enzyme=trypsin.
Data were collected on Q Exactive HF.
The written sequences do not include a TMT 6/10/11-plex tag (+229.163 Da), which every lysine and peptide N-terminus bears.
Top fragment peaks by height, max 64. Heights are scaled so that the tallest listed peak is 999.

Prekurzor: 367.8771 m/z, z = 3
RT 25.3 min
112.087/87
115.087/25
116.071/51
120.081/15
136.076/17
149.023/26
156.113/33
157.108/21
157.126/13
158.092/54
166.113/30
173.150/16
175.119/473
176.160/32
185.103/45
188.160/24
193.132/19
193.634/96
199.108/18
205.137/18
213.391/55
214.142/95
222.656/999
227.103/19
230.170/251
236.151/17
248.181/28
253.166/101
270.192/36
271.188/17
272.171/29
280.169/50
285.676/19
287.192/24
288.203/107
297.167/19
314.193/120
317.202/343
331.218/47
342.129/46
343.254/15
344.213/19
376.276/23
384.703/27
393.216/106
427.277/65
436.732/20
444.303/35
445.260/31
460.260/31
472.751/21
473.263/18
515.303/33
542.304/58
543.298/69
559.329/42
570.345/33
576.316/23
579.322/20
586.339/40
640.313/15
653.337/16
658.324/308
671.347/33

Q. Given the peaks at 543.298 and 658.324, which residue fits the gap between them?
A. The peaks are 115.026 apart, matching aspartate (D) with residue mass 115.027.

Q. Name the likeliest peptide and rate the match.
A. SPEDIRR (confidence 99%)

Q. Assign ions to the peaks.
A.
175.119 → y1
331.218 → y2
166.113 → y2++
444.303 → y3
222.656 → y3++
559.329 → y4
280.169 → y4++
393.216 → y6++
317.202 → b1
543.298 → b3
658.324 → b4
157.108 → y1-H2O
158.092 → y1-NH3
314.193 → y2-NH3
427.277 → y3-NH3
214.142 → y3-NH3++
542.304 → y4-NH3
671.347 → y5-NH3
384.703 → y6-NH3++
640.313 → b4-H2O
515.303 → a3
199.108 → int(PE-CO)
227.103 → int(PE)
270.192 → int(IR)
342.129 → int(PED)
112.087 → Imm-R-NH3
230.170 → tag ion

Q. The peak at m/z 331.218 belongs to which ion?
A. mz=331.218; ion=y2; description=the last 2 residues (RR), charge 1+